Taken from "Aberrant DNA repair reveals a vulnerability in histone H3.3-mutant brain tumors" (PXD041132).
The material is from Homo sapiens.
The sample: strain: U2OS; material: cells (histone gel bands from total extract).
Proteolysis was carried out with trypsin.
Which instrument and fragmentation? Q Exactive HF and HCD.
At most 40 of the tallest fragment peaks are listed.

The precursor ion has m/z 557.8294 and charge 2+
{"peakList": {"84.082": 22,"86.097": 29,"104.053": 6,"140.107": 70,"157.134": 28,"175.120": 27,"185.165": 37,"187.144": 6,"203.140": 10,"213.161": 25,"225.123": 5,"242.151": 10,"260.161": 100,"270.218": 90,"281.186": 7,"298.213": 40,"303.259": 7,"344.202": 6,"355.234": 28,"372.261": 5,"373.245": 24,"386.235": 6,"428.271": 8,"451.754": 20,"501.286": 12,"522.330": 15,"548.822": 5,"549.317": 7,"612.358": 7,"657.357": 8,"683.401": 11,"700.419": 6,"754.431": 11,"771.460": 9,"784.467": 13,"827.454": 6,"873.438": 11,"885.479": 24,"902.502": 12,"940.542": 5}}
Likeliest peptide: LVMAAANRLR
Confidence: firm
Modifications: none | Calculated mass: 1113.6441 Da | Matched intensity: 35% | Backbone bonds with an ion: 6 of 9 | Protein: Trifunctional enzyme subunit beta, mitochondrial (HADHB, P55084) | Residues: 437-446 | Precursor neutral mass: 1113.644 Da | Stretches of unproven order: A5-R8
Annotated peaks: 175.120 y1 +R; 700.419 y6; 771.460 y7 +A; 386.235 y7++; 902.502 y8 +M; 451.754 y8++; 501.286 y9++ +V; 213.161 b2 +LV; 344.202 b3 +M; 827.454 b8; 940.542 b9 +L; 612.358 y5-NH3; 683.401 y6-NH3; 754.431 y7-NH3; 885.479 y8-NH3; 185.165 a2; 548.822 parent-H2O++; 549.317 parent-NH3++; 86.097 Imm-L/I; 104.053 Imm-M